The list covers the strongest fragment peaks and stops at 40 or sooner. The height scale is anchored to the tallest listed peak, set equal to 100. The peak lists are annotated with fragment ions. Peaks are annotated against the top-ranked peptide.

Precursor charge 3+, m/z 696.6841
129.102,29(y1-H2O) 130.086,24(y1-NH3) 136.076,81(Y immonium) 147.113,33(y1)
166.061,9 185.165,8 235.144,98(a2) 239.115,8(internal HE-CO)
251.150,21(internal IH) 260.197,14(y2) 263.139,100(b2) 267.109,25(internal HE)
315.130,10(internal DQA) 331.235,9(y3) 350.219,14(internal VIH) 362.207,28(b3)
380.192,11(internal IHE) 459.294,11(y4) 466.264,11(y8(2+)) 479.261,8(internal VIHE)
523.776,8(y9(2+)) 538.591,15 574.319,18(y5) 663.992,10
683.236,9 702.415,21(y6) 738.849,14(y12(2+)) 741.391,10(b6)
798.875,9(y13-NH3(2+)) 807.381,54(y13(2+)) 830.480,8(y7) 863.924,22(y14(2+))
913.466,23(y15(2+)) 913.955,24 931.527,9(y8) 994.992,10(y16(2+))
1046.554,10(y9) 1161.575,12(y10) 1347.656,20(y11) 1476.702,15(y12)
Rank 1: VYVIHEWDDTQKDQALK
Probability: 0.99
Could also be: none found
Mods: none; Chemical formula: C94H142N24O30; Calculated monoisotopic mass: 2087.0324 Da; Share of listed intensity explained: 91%; Backbone bonds with an ion: 16 of 16

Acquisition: For digestion, trypsin was used. Data were collected with HCD fragmentation on Orbitrap Exploris 480.